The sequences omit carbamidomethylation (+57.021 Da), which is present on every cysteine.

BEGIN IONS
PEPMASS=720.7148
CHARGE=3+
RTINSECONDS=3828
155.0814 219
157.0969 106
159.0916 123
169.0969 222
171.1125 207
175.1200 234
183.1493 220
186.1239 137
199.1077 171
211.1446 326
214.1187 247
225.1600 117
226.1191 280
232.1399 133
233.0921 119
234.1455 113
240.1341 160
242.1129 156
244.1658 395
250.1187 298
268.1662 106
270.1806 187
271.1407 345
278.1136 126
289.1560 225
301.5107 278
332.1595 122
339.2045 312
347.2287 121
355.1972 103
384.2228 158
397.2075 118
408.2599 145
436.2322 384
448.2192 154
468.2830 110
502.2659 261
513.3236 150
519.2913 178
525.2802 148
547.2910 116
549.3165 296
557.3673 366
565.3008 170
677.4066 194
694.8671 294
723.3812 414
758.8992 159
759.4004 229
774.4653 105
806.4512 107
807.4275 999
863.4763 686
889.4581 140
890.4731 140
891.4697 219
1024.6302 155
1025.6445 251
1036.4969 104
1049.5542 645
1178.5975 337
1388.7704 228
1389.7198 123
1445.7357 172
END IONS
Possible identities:
1) LGVNYPAGPLEWGEKLGFGR (high)
Elemental formula: C101H150N26O27 | Mass error: +2.9 ppm | Backbone bonds with an ion: 17 of 19 | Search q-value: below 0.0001 | Neutral mass: 2159.123 Da | Residues whose order the peaks leave open: L1-G2, P9-L10
Annotation: {"y1": 175.1200, "y2": 232.1399, "y4": 436.2322, "y5": 549.3165, "y6": 677.4066, "y6^2+": 339.2045, "y7": 806.4512, "y8": 863.4763, "y9": 1049.5542, "y9^2+": 525.2802, "y10": 1178.5975, "y12^2+": 694.8671, "y13": 1445.7357, "y13^2+": 723.3812, "y14^2+": 758.8992, "y15^2+": 807.4275, "b2": 171.1125, "b3": 270.1806, "b4": 384.2228, "b5": 547.2910, "b17^2+": 891.4697, "a5": 519.2913, "int(GP)": 155.0814, "int(GV)": 157.0969, "int(PA)": 169.0969, "int(PL-CO)": 183.1493, "int(VN-CO)": 186.1239, "int(PL)": 211.1446, "int(VN)": 214.1187, "int(PAG)": 226.1191, "int(NY-CO)": 250.1187, "int(GPL)": 268.1662, "int(GVN)": 271.1407, "int(NY)": 278.1136, "int(YPA)": 332.1595, "int(GPLE)": 397.2075, "int(PAGPLE)": 565.3008, "immonium W": 159.0916, "y14^2+ iso1": 759.4004}

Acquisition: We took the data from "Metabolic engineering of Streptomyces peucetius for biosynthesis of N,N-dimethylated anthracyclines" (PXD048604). The sample comes from Streptomyces peucetius subsp. caesius. The proteins had been digested by trypsin. The instrument in this experiment was Q Exactive HF; ions were fragmented by HCD.